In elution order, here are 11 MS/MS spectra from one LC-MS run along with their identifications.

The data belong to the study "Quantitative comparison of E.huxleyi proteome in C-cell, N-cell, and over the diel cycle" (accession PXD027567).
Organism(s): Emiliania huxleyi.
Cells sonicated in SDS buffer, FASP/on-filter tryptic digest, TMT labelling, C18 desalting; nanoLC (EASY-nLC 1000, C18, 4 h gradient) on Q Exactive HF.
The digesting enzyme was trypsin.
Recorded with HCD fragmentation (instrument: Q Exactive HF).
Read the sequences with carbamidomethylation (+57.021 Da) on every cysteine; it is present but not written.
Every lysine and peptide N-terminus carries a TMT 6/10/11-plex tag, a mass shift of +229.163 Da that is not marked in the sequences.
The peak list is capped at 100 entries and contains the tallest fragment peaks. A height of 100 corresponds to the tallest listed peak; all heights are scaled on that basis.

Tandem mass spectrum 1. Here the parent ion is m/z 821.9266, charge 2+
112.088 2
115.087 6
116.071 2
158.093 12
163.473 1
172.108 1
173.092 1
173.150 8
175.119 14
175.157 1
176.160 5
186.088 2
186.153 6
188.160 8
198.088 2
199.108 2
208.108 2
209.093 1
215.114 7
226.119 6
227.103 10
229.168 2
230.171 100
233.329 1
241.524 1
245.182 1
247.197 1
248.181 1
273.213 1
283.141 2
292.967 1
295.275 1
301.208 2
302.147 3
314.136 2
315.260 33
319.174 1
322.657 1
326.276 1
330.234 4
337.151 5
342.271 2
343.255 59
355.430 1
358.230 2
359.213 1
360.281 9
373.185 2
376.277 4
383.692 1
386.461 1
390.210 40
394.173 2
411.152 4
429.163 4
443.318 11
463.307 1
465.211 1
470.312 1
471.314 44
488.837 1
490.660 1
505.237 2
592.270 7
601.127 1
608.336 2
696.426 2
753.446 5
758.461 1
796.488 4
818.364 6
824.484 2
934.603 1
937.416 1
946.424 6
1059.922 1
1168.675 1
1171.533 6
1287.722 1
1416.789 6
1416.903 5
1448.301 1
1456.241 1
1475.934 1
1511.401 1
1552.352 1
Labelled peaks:
m/z 112.088: imm R-NH3
m/z 158.093: y1-NH3
m/z 175.119: y1
m/z 186.088: internal-QG
m/z 199.108: internal-PE-CO
m/z 209.093: internal-PE-H2O
m/z 215.114: y2-NH3
m/z 226.119: internal-QP
m/z 227.103: internal-PE
m/z 230.171: tag ion
m/z 283.141: internal-PQG
m/z 302.147: y3-NH3
m/z 314.136: internal-PES
m/z 315.260: a1
m/z 319.174: y3
m/z 343.255: b1
m/z 373.185: y4-NH3
m/z 390.210: y4
m/z 429.163: internal-PESD
m/z 443.318: a2
m/z 471.314: b2
m/z 505.237: y5
m/z 592.270: y6
m/z 696.426: b4
m/z 753.446: b5
m/z 796.488: a6
m/z 818.364: y8
m/z 824.484: b6
m/z 946.424: y10
m/z 1171.533: y12
Leading candidate: LQPQGAPESDASGR via the M+1 peak, 0.99
Theoretical neutral mass: 1640.8321 Da; Explained intensity: 75%

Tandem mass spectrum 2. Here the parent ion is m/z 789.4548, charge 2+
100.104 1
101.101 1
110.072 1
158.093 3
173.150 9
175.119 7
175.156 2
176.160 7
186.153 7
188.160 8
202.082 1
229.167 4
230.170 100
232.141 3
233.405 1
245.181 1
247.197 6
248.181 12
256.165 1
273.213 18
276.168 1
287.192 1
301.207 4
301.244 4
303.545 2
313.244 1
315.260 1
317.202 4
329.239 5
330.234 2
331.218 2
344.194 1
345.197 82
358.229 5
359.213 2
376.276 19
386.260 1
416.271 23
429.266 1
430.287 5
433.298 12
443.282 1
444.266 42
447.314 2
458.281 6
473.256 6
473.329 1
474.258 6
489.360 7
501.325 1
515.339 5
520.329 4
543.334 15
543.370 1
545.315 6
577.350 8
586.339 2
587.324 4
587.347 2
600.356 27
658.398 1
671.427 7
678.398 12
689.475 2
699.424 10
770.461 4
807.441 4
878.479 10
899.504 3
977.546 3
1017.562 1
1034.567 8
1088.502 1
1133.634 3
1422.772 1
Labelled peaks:
m/z 202.082: internal-GSG
m/z 230.170: tag ion
m/z 256.165: internal-VVG
m/z 317.202: a1
m/z 345.197: b1
m/z 376.276: y1
m/z 416.271: a2
m/z 433.298: y2
m/z 444.266: b2
m/z 515.339: a3
m/z 520.329: y3
m/z 543.334: b3
m/z 577.350: y4
m/z 600.356: b4
m/z 671.427: a5
m/z 678.398: y5
m/z 699.424: b5
m/z 770.461: b6
m/z 807.441: y6
m/z 878.479: y7
m/z 899.504: b7
m/z 977.546: y8
m/z 1034.567: y9
m/z 1133.634: y10
Leading candidate: DVVGVAETGSGK via the M+1 peak, 0.99
Theoretical neutral mass: 1575.8874 Da; Explained intensity: 69%

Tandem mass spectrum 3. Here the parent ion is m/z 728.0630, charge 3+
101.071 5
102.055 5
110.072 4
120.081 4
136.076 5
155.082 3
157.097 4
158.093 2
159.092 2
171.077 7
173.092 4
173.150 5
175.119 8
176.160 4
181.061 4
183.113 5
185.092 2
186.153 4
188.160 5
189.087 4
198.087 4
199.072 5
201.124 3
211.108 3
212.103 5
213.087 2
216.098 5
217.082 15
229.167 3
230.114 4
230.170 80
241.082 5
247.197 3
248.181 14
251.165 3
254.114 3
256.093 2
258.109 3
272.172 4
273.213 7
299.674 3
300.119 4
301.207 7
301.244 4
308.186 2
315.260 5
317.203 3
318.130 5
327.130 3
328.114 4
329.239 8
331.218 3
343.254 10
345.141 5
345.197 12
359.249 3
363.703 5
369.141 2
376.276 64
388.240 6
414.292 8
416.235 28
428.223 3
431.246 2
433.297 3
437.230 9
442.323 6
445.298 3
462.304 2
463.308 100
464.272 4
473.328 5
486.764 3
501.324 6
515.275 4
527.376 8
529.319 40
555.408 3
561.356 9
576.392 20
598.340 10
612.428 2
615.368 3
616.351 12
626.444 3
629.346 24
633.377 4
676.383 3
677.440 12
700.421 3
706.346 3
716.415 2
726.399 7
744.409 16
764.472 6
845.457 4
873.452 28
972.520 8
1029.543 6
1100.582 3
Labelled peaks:
m/z 101.071: imm Q
m/z 102.055: imm E
m/z 155.082: internal-AT-H2O
m/z 157.097: internal-VG
m/z 171.077: internal-TS-H2O
m/z 173.092: internal-AT
m/z 183.113: internal-IS-H2O
m/z 189.087: internal-TS
m/z 198.087: internal-SQ-H2O
m/z 199.072: internal-TD-H2O
m/z 201.124: internal-IS
m/z 212.103: internal-GAT-H2O
m/z 216.098: internal-SQ
m/z 217.082: internal-TD
m/z 230.114: internal-GAT
m/z 230.170: tag ion
m/z 258.109: internal-QE
m/z 300.119: internal-TDT-H2O
m/z 317.203: a1
m/z 318.130: internal-TDT
m/z 327.130: internal-SQE-H2O
m/z 345.141: internal-SQE
m/z 345.197: b1
m/z 359.249: y1-NH3
m/z 376.276: y1
m/z 388.240: a2
m/z 416.235: b2
m/z 445.298: y2-H2O
m/z 463.308: y2
m/z 501.324: a3
m/z 529.319: b3
m/z 576.392: y3
m/z 598.340: b4-H2O
m/z 616.351: b4
m/z 677.440: y4
m/z 716.415: a5
m/z 726.399: b5-H2O
m/z 744.409: b5
m/z 764.472: y5
m/z 845.457: a6
m/z 873.452: b6
m/z 972.520: b7
m/z 1029.543: b8
m/z 1100.582: b9
Leading candidate: DAISQEVGATDTSTLSK via the M+1 peak, 0.99
Theoretical neutral mass: 2180.1578 Da; Explained intensity: 68%

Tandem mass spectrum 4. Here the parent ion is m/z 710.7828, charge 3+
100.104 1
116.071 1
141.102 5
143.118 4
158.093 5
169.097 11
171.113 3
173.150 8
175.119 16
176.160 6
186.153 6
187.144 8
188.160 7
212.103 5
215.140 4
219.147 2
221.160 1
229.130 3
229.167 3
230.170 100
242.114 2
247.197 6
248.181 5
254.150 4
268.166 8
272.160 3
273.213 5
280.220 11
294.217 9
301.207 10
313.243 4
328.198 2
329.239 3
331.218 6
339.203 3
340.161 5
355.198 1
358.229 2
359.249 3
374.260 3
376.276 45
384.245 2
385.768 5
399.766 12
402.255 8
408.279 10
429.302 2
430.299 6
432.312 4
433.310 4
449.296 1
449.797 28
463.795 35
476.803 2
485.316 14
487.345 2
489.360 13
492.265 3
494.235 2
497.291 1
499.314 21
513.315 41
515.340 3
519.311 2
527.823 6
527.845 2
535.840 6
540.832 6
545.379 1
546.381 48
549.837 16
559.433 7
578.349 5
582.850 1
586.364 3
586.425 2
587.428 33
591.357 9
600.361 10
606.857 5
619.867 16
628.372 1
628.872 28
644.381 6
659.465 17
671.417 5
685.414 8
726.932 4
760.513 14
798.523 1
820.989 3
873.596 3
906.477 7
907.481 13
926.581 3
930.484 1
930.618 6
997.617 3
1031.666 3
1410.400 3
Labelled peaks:
m/z 143.118: internal-GL-CO
m/z 171.113: internal-GL
m/z 187.144: internal-LT-CO
m/z 212.103: internal-PN
m/z 215.140: internal-LT
m/z 230.170: tag ion
m/z 254.150: internal-TGL-H2O
m/z 272.160: internal-TGL
m/z 294.217: b1^2+
m/z 340.161: internal-PNQ
m/z 359.249: y1-NH3
m/z 376.276: y1
m/z 399.766: b3^2+
m/z 463.795: b4^2+
m/z 489.360: y2
m/z 499.314: b5^2+
m/z 540.832: b6-H2O^2+
m/z 546.381: y3
m/z 549.837: b6^2+
m/z 559.433: a1
m/z 587.428: b1
m/z 591.357: b7-H2O^2+
m/z 600.361: b7^2+
m/z 619.867: b8-H2O^2+
m/z 628.872: b8^2+
m/z 659.465: y4
m/z 685.414: b9^2+
m/z 726.932: b10-H2O^2+
m/z 760.513: y5
m/z 798.523: b3
m/z 820.989: b12^2+
m/z 873.596: y6
m/z 926.581: b4
m/z 930.618: y7
m/z 997.617: b5
m/z 1031.666: y8
Leading candidate: KPNQATTGLTLGLK via the M+1 peak, 0.99
Theoretical neutral mass: 2128.3188 Da; Explained intensity: 59%

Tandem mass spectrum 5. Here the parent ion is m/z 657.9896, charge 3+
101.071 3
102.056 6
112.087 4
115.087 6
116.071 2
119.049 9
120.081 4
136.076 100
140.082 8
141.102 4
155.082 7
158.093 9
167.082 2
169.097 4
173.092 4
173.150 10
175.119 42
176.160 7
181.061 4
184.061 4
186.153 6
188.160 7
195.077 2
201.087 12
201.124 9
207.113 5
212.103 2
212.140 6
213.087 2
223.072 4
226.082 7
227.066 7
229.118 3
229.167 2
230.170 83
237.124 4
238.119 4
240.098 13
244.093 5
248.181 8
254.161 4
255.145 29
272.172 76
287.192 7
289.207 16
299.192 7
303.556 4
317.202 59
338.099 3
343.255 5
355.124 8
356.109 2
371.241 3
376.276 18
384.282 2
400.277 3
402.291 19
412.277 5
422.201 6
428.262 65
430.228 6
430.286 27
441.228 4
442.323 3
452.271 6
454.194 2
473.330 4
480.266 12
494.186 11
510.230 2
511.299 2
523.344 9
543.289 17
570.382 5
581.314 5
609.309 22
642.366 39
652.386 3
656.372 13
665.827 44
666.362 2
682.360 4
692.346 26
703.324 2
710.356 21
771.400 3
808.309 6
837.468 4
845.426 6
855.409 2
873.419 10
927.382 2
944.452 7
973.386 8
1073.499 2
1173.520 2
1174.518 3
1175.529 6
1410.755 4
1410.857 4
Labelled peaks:
m/z 101.071: imm Q
m/z 102.056: imm E
m/z 112.087: imm R-NH3
m/z 136.076: imm Y
m/z 158.093: y1-NH3
m/z 173.092: internal-AE-CO
m/z 175.119: y1
m/z 201.087: internal-AE
m/z 201.124: internal-DL-CO
m/z 229.118: internal-DL
m/z 230.170: tag ion
m/z 244.093: internal-QD
m/z 254.161: y2-H2O
m/z 255.145: y2-NH3
m/z 272.172: y2
m/z 289.207: a1
m/z 317.202: b1
m/z 371.241: y3
m/z 428.262: y4
m/z 441.228: y8-H2O^2+
m/z 452.271: a2
m/z 480.266: b2
m/z 543.289: y5
m/z 581.314: a3
m/z 609.309: b3
m/z 656.372: y6
m/z 682.360: a4
m/z 692.346: b4-H2O
m/z 710.356: b4
m/z 771.400: y7
m/z 845.426: a5
m/z 855.409: b5-H2O
m/z 873.419: b5
m/z 944.452: b6
m/z 1073.499: b7
Leading candidate: SYETYAEQDLDGVPR, 0.99
Theoretical neutral mass: 1970.9424 Da; Precursor error: +2.3 ppm; Explained intensity: 61%; Specificity: one end was not made by the enzyme

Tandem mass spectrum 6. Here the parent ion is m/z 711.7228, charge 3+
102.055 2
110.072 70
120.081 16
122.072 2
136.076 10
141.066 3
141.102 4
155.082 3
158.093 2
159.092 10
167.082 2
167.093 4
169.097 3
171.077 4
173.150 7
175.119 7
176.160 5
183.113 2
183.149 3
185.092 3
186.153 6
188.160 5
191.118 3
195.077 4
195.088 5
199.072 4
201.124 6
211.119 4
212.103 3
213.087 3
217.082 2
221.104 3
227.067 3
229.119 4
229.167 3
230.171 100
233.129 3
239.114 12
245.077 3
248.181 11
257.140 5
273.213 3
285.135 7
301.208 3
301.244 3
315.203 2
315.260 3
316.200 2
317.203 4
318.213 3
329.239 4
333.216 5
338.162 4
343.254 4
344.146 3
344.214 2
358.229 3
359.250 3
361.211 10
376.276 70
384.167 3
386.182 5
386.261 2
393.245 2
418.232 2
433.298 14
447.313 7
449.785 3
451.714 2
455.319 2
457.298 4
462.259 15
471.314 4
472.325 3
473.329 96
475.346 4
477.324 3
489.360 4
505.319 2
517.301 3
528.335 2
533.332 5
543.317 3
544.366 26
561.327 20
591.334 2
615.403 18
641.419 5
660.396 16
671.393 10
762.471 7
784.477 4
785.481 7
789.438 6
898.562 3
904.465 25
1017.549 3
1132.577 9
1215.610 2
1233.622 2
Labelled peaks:
m/z 102.055: imm E
m/z 110.072: imm H
m/z 120.081: imm F
m/z 141.102: internal-AP-CO
m/z 169.097: internal-AP
m/z 183.113: internal-TV-H2O
m/z 199.072: internal-DT-H2O
m/z 201.124: internal-TV
m/z 211.119: internal-TH-CO
m/z 217.082: internal-DT
m/z 221.104: internal-TH-H2O
m/z 227.067: internal-ED-H2O
m/z 229.119: internal-VE
m/z 230.171: tag ion
m/z 239.114: internal-TH
m/z 245.077: internal-ED
m/z 257.140: internal-HF-CO
m/z 285.135: internal-HF
m/z 333.216: a1
m/z 344.146: internal-VED
m/z 359.250: y1-NH3
m/z 361.211: b1
m/z 376.276: y1
m/z 386.182: internal-THF
m/z 455.319: y2-H2O
m/z 462.259: b2
m/z 473.329: y2
m/z 533.332: a3
m/z 543.317: b3-H2O
m/z 544.366: y3
m/z 561.327: b3
m/z 615.403: y4
m/z 660.396: b4
m/z 762.471: y5
m/z 789.438: b5
m/z 904.465: b6
m/z 1017.549: b7
m/z 1132.577: b8
m/z 1215.610: b9-H2O
m/z 1233.622: b9
Leading candidate: MTVVEDLDTHFAAPK via the M+1 peak, 0.99
Theoretical neutral mass: 2131.1389 Da; Explained intensity: 71%

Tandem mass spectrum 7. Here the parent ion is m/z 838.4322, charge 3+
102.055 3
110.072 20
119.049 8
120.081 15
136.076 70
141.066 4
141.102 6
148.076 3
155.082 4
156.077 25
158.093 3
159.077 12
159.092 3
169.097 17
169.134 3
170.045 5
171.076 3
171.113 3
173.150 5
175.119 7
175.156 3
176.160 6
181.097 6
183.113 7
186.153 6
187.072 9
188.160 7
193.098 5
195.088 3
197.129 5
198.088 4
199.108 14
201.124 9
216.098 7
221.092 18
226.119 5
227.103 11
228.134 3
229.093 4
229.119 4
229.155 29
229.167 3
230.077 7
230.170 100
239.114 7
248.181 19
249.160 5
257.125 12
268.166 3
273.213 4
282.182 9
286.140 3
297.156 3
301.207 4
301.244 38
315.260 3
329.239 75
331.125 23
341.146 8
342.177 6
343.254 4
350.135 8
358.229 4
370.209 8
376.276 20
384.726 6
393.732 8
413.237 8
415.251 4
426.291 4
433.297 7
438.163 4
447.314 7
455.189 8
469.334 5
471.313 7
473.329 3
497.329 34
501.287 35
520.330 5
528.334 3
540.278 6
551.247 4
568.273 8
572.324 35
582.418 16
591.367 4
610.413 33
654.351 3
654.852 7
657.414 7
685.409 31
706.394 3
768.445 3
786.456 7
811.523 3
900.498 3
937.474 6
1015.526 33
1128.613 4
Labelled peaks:
m/z 102.055: imm E
m/z 110.072: imm H
m/z 136.076: imm Y
m/z 156.077: y1
m/z 198.088: internal-TGG-H2O
m/z 216.098: internal-TGG
m/z 230.077: internal-GGD
m/z 230.170: tag ion
m/z 239.114: y2-H2O
m/z 257.125: y2
m/z 286.140: internal-GDI
m/z 301.244: a1
m/z 329.239: b1
m/z 331.125: internal-TGGD
m/z 341.146: internal-PEN
m/z 342.177: internal-NNI
m/z 350.135: internal-YGE
m/z 370.209: y3
m/z 455.189: internal-PENN
m/z 501.287: b3
m/z 568.273: internal-PENNI
m/z 572.324: b4
m/z 657.414: a5
m/z 685.409: b5
m/z 768.445: b6-H2O
m/z 786.456: b6
m/z 900.498: b8
m/z 937.474: y8
m/z 1015.526: b9
m/z 1128.613: b10
Leading candidate: VGDAITGGDIYGEVPENNIITH, 0.99
Theoretical neutral mass: 2512.2648 Da; Precursor error: +3.9 ppm; Explained intensity: 54%; Specificity: one end was not made by the enzyme

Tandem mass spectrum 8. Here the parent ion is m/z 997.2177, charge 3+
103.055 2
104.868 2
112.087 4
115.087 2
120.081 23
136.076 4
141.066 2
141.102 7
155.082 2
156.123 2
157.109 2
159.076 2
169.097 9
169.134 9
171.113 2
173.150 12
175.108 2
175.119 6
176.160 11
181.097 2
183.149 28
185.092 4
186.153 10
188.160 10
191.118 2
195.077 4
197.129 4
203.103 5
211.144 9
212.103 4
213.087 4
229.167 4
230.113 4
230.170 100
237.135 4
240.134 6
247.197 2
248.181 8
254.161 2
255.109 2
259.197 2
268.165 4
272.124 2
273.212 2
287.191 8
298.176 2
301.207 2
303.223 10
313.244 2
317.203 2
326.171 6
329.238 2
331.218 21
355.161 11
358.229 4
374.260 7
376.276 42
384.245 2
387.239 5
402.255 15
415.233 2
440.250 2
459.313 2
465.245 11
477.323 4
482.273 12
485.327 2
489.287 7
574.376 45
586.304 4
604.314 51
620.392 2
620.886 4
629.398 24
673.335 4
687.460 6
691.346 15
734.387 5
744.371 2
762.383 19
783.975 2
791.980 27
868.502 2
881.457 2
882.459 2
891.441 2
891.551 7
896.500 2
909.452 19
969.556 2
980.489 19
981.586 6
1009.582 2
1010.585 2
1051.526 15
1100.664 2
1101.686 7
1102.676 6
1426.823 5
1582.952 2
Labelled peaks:
m/z 112.087: imm R-NH3
m/z 120.081: imm F
m/z 141.066: internal-AS-H2O
m/z 141.102: internal-AP-CO
m/z 159.076: internal-AS
m/z 169.097: internal-AP
m/z 171.113: internal-IG
m/z 183.149: internal-PI-CO
m/z 185.092: internal-DP-CO
m/z 211.144: internal-PI
m/z 213.087: internal-DP
m/z 230.170: tag ion
m/z 240.134: internal-AAP
m/z 254.161: internal-RP
m/z 268.165: internal-PIG
m/z 303.223: a1
m/z 326.171: internal-DPI
m/z 331.218: b1
m/z 355.161: internal-PAAD
m/z 374.260: a2
m/z 376.276: y1
m/z 384.245: b2-H2O
m/z 402.255: b2
m/z 415.233: internal-PIGF
m/z 459.313: y2-H2O
m/z 477.323: y2
m/z 482.273: internal-PIDR
m/z 489.287: b3
m/z 574.376: y3
m/z 586.304: b4-H2O
m/z 604.314: b4
m/z 620.392: y9-H2O^2+
m/z 620.886: y9-NH3^2+
m/z 629.398: y9^2+
m/z 673.335: b5-H2O
m/z 687.460: y4
m/z 691.346: b5
m/z 734.387: a6
m/z 744.371: b6-H2O
m/z 762.383: b6
m/z 791.980: y12^2+
m/z 881.457: a7
m/z 882.459: a7 isotope
m/z 891.441: b7-H2O
m/z 891.551: y6
m/z 909.452: b7
m/z 980.489: b8
m/z 1051.526: b9
m/z 1101.686: y8
m/z 1582.952: y12
Leading candidate: TASDSAFAAPAADPIDRPIGFLPTK via the M+2 peak, 0.99
Theoretical neutral mass: 2986.6170 Da; Explained intensity: 76%

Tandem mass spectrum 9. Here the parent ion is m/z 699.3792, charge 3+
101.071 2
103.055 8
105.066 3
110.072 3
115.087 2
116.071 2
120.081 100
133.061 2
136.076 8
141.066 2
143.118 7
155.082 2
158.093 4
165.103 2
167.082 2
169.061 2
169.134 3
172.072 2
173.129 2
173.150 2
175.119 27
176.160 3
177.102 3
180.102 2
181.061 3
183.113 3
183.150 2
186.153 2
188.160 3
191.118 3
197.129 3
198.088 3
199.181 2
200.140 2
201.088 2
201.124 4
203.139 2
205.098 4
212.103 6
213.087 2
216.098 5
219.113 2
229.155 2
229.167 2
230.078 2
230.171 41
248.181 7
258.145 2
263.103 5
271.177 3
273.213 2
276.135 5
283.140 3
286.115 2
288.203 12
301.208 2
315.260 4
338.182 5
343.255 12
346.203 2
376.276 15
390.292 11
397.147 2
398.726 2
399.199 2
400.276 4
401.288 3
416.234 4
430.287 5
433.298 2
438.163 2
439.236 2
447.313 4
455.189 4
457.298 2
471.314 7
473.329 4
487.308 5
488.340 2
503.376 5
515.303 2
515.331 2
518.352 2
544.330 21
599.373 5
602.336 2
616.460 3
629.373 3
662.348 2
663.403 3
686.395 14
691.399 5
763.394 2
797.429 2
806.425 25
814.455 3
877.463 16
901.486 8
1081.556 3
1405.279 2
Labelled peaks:
m/z 101.071: imm Q
m/z 120.081: imm F
m/z 158.093: y1-NH3
m/z 172.072: internal-GN
m/z 173.129: internal-LS-CO
m/z 175.119: y1
m/z 177.102: internal-GF-CO
m/z 183.113: internal-LS-H2O
m/z 191.118: internal-AF-CO
m/z 198.088: internal-SQ-H2O
m/z 201.124: internal-LS
m/z 205.098: internal-GF
m/z 216.098: internal-SQ
m/z 219.113: internal-AF
m/z 230.171: tag ion
m/z 258.145: internal-GLS
m/z 263.103: internal-FD
m/z 271.177: y2-NH3
m/z 276.135: internal-AFG
m/z 286.115: internal-GNN
m/z 288.203: y2
m/z 315.260: a1
m/z 343.255: b1
m/z 399.199: internal-GNNI
m/z 401.288: y3
m/z 430.287: b2
m/z 487.308: b3
m/z 515.331: y4
m/z 544.330: b4
m/z 629.373: y5
m/z 663.403: a5
m/z 686.395: y6
m/z 691.399: b5
m/z 797.429: y7-NH3
m/z 806.425: b6
m/z 814.455: y7
m/z 877.463: b7
m/z 901.486: y8
m/z 1081.556: b9
Leading candidate: LSGGFDAFGLSQGNNIIR via the M+1 peak, 0.99
Theoretical neutral mass: 2094.1061 Da; Explained intensity: 65%

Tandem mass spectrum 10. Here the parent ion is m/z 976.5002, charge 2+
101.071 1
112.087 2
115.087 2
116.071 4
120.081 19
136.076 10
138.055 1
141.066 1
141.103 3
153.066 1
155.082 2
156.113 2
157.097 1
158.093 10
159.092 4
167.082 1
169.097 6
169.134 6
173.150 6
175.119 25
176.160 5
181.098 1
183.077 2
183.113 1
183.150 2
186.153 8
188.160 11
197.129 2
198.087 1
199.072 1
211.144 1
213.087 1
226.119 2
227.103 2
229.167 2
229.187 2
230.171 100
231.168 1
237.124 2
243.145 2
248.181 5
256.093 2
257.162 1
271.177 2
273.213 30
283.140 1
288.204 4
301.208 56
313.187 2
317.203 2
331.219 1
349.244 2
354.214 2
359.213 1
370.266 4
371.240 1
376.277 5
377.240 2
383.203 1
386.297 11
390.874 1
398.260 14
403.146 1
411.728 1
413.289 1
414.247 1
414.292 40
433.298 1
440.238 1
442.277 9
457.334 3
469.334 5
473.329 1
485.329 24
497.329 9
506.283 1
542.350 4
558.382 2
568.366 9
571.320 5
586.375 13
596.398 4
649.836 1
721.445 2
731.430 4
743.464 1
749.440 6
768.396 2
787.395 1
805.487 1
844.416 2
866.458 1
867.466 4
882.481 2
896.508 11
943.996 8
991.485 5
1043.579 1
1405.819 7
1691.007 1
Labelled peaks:
m/z 112.087: imm R-NH3
m/z 120.081: imm F
m/z 136.076: imm Y
m/z 158.093: y1-NH3
m/z 175.119: y1
m/z 230.171: tag ion
m/z 271.177: y2-NH3
m/z 273.213: a1
m/z 288.204: y2
m/z 301.208: b1
m/z 371.240: y3-CH4SO
m/z 386.297: a2
m/z 403.146: internal-GSEE
m/z 414.292: b2
m/z 442.277: y4-CH4SO
m/z 457.334: a3
m/z 485.329: b3
m/z 558.382: a4
m/z 568.366: b4-H2O
m/z 571.320: y5-CH4SO
m/z 586.375: b4
m/z 721.445: a5
m/z 731.430: b5-H2O
m/z 749.440: b5
m/z 787.395: y7-CH4SO
m/z 844.416: y8-CH4SO
m/z 896.508: b6
m/z 943.996: precursor-CH4SO^2+
m/z 991.485: y9-CH4SO
m/z 1043.579: b7
Leading candidate: ALATYFFGSEEAM(+15.99)IR via the M+1 peak, 0.99
Theoretical neutral mass: 1949.9760 Da; Explained intensity: 69%

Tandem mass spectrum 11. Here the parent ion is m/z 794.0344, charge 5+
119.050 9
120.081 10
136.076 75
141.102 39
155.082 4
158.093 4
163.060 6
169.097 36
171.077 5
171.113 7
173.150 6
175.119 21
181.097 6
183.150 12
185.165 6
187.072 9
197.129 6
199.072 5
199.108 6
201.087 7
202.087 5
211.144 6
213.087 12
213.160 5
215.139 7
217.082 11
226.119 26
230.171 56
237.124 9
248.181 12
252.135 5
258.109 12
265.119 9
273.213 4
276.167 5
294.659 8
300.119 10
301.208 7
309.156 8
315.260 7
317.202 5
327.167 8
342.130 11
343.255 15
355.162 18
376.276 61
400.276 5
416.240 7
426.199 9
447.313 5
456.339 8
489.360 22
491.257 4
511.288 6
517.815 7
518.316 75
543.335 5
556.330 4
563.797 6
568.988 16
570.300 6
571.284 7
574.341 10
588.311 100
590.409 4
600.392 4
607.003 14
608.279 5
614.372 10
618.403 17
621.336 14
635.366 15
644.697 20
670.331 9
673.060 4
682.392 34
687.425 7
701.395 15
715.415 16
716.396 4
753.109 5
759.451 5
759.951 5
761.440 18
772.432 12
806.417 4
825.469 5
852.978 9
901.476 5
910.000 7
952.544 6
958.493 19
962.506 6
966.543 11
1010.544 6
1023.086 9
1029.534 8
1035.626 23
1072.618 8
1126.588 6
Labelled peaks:
m/z 120.081: imm F
m/z 136.076: imm Y
m/z 141.102: internal-PA-CO
m/z 155.082: internal-PG
m/z 158.093: y1-NH3
m/z 169.097: internal-PA
m/z 171.113: internal-TP-CO
m/z 175.119: y1
m/z 181.097: internal-TP-H2O
m/z 183.150: internal-LP-CO
m/z 185.165: internal-LV-CO
m/z 187.072: internal-GE
m/z 197.129: internal-LT-H2O
m/z 199.072: internal-TD-H2O
m/z 199.108: internal-TP
m/z 201.087: internal-EA
m/z 211.144: internal-LP
m/z 213.087: internal-DP
m/z 213.160: internal-LV
m/z 215.139: internal-LT
m/z 217.082: internal-TD
m/z 226.119: internal-PAG
m/z 230.171: tag ion
m/z 237.124: internal-TY-CO
m/z 258.109: internal-AGE
m/z 265.119: internal-TY
m/z 273.213: a1
m/z 276.167: y2
m/z 294.659: y5^2+
m/z 301.208: b1
m/z 327.167: internal-TPAG
m/z 355.162: internal-PAGE
m/z 400.276: b2
m/z 426.199: internal-PAGEA
m/z 491.257: y4
m/z 518.316: b5^2+
m/z 563.797: y11^2+
m/z 568.988: b11^3+
m/z 570.300: y5-H2O
m/z 571.284: y5-NH3
m/z 588.311: y5
m/z 607.003: b12^3+
m/z 644.697: b13^3+
m/z 670.331: internal-PFRPGD
m/z 682.392: b14^3+
m/z 701.395: y6
m/z 715.415: b15^3+
m/z 753.109: b16^3+
m/z 772.432: y7
m/z 852.978: b11^2+
m/z 901.476: y8
m/z 910.000: b12^2+
m/z 958.493: y9
m/z 966.543: b13^2+
m/z 1023.086: b14^2+
m/z 1029.534: y10
m/z 1035.626: b5
m/z 1072.618: b15^2+
m/z 1126.588: y11
Leading candidate: AVYKDPFRPGDNILVLTDTYTPAGEALPTNTR via the M+2 peak, 0.99
Theoretical neutral mass: 3963.1148 Da; Explained intensity: 71%